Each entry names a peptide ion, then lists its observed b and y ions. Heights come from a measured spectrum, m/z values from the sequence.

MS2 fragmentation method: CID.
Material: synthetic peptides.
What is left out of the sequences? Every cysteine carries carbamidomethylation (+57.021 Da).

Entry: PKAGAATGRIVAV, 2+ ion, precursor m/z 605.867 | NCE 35
226.155 (16%) = b2
297.192 (9%) = b3
354.214 (3%) = b4
405.733 (3%) = b9(2+)
425.251 (10%) = b5
462.275 (10%) = b10(2+)
493.293 (1%) = y11(2+)
496.288 (13%) = b6
511.809 (99%) = b11(2+)
547.327 (100%) = b12(2+)
557.377 (31%) = y5
597.336 (18%) = b7
614.398 (11%) = y6
654.357 (2%) = b8
715.446 (23%) = y7
786.483 (31%) = y8
810.458 (3%) = b9
857.520 (9%) = y9
914.542 (32%) = y10
923.542 (6%) = b10
985.579 (68%) = y11
1022.611 (6%) = b11
1113.674 (1%) = y12

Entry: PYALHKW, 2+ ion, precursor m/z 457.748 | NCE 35
205.097 (29%) = y1
261.123 (43%) = b2
291.655 (1%) = b5(2+)
292.171 (6%) = y4(2+)
327.690 (4%) = y5(2+)
332.160 (30%) = b3
333.192 (37%) = y2
355.703 (100%) = b6(2+)
409.221 (13%) = y6(2+)
445.245 (21%) = b4
470.251 (19%) = y3
582.303 (38%) = b5
583.335 (47%) = y4
654.372 (98%) = y5
710.398 (50%) = b6
817.436 (24%) = y6

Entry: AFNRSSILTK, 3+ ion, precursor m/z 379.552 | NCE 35
219.113 (9%) = b2
237.668 (2%) = y4(2+)
245.132 (2%) = b4(2+)
248.160 (2%) = y2
288.648 (1%) = b5(2+)
332.164 (2%) = b6(2+)
361.245 (11%) = y3
388.706 (1%) = b7(2+)
402.751 (2%) = y7(2+)
459.772 (100%) = y8(2+)
474.329 (5%) = y4
533.306 (24%) = y9(2+)
561.361 (2%) = y5
663.321 (2%) = b6

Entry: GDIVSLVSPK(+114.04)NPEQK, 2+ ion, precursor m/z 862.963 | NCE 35
275.171 (1%) = y2
286.140 (2%) = b3
385.208 (3%) = b4
472.240 (4%) = b5
477.754 (3%) = y7(2+)
501.267 (18%) = y4
521.270 (3%) = y8(2+)
570.804 (1%) = y9(2+)
585.324 (10%) = b6
615.310 (10%) = y5
627.346 (2%) = y10(2+)
670.862 (7%) = y11(2+)
684.393 (13%) = b7
720.396 (4%) = y12(2+)
725.880 (1%) = b13(2+)
771.425 (12%) = b8
776.938 (4%) = y13(2+)
789.910 (2%) = b14(2+)
834.452 (1%) = y14(2+)
954.500 (64%) = y7
1041.532 (100%) = y8
1110.615 (6%) = b10
1140.601 (37%) = y9
1224.658 (11%) = b11
1253.685 (6%) = y10
1340.717 (11%) = y11
1450.754 (3%) = b13
1578.812 (2%) = b14

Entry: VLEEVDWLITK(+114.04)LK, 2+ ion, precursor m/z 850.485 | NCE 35
260.197 (2%) = y2
342.202 (4%) = b3
415.279 (2%) = y6(2+)
471.245 (14%) = b4
502.335 (49%) = y3
570.313 (9%) = b5
603.382 (100%) = y4
679.888 (3%) = y10(2+)
685.340 (21%) = b6
716.466 (97%) = y5
720.890 (1%) = b11(2+)
744.409 (6%) = y11(2+)
800.951 (4%) = y12(2+)
829.551 (55%) = y6
871.420 (20%) = b7
984.504 (45%) = b8
1015.630 (42%) = y7
1097.588 (39%) = b9
1130.657 (49%) = y8
1198.635 (16%) = b10
1229.725 (13%) = y9
1358.768 (4%) = y10
1440.773 (50%) = b11
1487.810 (4%) = y11

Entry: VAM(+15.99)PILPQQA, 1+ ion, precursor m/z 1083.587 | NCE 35
346.172 (1%) = y3
415.201 (1%) = b4
443.225 (97%) = y4
528.285 (4%) = b5
556.309 (33%) = y5
641.369 (92%) = b6
738.422 (4%) = b7
766.446 (100%) = y7
866.480 (20%) = b8
913.481 (35%) = y8
994.539 (75%) = b9

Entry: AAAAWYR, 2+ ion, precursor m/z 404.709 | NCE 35
143.081 (27%) = b2
175.119 (3%) = y1
214.119 (23%) = b3
285.156 (31%) = b4
333.672 (31%) = y5(2+)
338.182 (17%) = y2
369.190 (4%) = y6(2+)
471.235 (12%) = b5
524.262 (65%) = y3
595.299 (44%) = y4
634.298 (4%) = b6
666.336 (100%) = y5
737.373 (2%) = y6

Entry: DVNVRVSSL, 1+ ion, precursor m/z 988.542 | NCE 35
329.146 (2%) = b3
428.214 (3%) = b4
561.336 (3%) = y5
584.315 (9%) = b5
660.404 (3%) = y6
683.383 (2%) = b6
770.416 (2%) = b7
774.447 (2%) = y7
857.448 (9%) = b8
873.515 (100%) = y8

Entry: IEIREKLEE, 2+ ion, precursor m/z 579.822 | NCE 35
243.134 (29%) = b2
277.103 (6%) = y2
385.232 (4%) = b6(2+)
390.187 (3%) = y3
402.217 (3%) = y6(2+)
441.774 (6%) = b7(2+)
458.759 (100%) = y7(2+)
506.295 (23%) = b8(2+)
512.319 (7%) = b4
518.282 (9%) = y4
523.280 (64%) = y8(2+)
641.362 (14%) = b5
647.325 (3%) = y5
769.457 (40%) = b6
803.426 (7%) = y6
882.541 (16%) = b7
916.510 (20%) = y7
1011.583 (2%) = b8
1045.552 (4%) = y8

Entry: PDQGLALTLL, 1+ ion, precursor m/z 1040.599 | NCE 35
341.146 (14%) = b3
398.167 (5%) = b4
511.251 (23%) = b5
582.288 (34%) = b6
695.372 (66%) = b7
796.420 (80%) = b8
828.519 (9%) = y8
909.504 (100%) = b9

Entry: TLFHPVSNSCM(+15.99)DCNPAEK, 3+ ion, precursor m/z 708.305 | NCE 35
215.139 (6%) = b2
222.626 (1%) = y4(2+)
276.155 (16%) = y2
347.193 (3%) = y3
348.197 (9%) = b6(2+)
359.663 (3%) = y6(2+)
362.207 (3%) = b3
391.713 (1%) = b7(2+)
417.177 (9%) = y7(2+)
444.245 (59%) = y4
448.735 (9%) = b8(2+)
490.694 (40%) = y8(2+)
492.251 (24%) = b9(2+)
499.266 (17%) = b4
558.288 (43%) = y5
570.710 (56%) = y9(2+)
572.266 (31%) = b10(2+)
596.319 (6%) = b5
614.226 (60%) = y10(2+)
645.784 (26%) = b11(2+)
671.247 (27%) = y11(2+)
695.388 (36%) = b6
714.763 (1%) = y12(2+)
718.319 (33%) = y6
764.297 (4%) = y13(2+)
782.420 (13%) = b7
783.313 (31%) = b13(2+)
812.824 (26%) = y14(2+)
833.346 (70%) = y7
840.334 (59%) = b14(2+)
881.353 (17%) = y15(2+)
888.861 (9%) = b15(2+)
896.462 (34%) = b8
924.379 (33%) = b16(2+)
954.887 (46%) = y16(2+)
980.381 (100%) = y8
983.495 (23%) = b9
988.900 (83%) = b17(2+)
1011.429 (3%) = y17(2+)
1140.412 (16%) = y9
1143.525 (11%) = b10
1290.561 (6%) = b11

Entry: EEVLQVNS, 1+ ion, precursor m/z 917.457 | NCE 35
319.161 (1%) = y3
358.161 (10%) = b3
447.220 (10%) = y4
471.245 (7%) = b4
560.304 (18%) = y5
599.304 (32%) = b5
659.372 (11%) = y6
698.372 (100%) = b6
812.415 (41%) = b7